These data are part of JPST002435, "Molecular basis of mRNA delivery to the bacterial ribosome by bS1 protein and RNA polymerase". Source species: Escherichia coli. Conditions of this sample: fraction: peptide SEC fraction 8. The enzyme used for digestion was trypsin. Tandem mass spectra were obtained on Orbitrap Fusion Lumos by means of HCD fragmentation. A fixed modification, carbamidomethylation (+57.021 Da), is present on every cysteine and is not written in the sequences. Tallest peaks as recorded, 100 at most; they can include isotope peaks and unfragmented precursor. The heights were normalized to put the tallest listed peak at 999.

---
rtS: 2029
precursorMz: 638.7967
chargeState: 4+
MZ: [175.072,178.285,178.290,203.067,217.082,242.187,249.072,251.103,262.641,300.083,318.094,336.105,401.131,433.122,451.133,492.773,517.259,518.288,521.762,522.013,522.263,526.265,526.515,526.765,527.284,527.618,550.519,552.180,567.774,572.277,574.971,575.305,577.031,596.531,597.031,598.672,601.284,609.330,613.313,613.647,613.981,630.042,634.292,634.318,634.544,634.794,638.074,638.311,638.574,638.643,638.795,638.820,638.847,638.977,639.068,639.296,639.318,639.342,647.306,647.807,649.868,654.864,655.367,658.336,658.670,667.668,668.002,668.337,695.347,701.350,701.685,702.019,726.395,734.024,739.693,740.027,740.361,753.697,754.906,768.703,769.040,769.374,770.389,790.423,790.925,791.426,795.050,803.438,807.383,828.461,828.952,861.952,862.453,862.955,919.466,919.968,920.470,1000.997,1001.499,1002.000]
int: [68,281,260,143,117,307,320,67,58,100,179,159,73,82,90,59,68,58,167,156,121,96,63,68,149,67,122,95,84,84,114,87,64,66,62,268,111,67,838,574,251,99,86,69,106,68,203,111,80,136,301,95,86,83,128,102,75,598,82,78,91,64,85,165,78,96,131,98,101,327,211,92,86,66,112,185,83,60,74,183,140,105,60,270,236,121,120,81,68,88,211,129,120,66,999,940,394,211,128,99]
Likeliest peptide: RFHTLSGGKPQVE[Methyl]GAE[Methyl]DYTDSDD
Confidence: 0.85
Next best: nothing close
PTMs: methylation on E13 and methylation on E16
Formula: C108H162N30O42
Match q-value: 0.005
Source protein: Macrodomain Ori protein (maoP, P0ADN4)
Neutral mass: 2551.158 Da
Assignments:
175.072	int. DS-CO
203.067	int. DS
217.082	int. TD
249.072	y2
262.641	b4-H2O++
318.094	y3-H2O
336.105	y3
433.122	y4-H2O
451.133	y4
492.773	b9++
527.284	b15+++
527.618	b15+++ isotope
552.180	y5
574.971	b16+++
575.305	b16+++ isotope
613.313	b17+++
613.647	b17+++ isotope
613.981	b17+++ 2nd isotope
634.292	prec-H2O++++
634.544	prec-NH3++++
634.794	prec-NH3++++ isotope
638.795	prec++++
654.864	b12++
655.367	b5
667.668	b18+++
668.002	b18+++ isotope
668.337	b18+++ 2nd isotope
701.350	b19+++
701.685	b19+++ isotope
702.019	b19+++ 2nd isotope
726.395	b13++
739.693	b20+++
740.027	b20+++ isotope
740.361	b20+++ 2nd isotope
754.906	b14++
768.703	b21+++
769.040	b21+++ isotope
769.374	b21+++ 2nd isotope
790.423	b15++
790.925	b15++ isotope
791.426	b15++ 2nd isotope
861.952	b16++
862.453	b16++ isotope
862.955	b16++ 2nd isotope
919.466	b17++
919.968	b17++ isotope
920.470	b17++ 2nd isotope
1000.997	b18++
1001.499	b18++ isotope
1002.000	b18++ 2nd isotope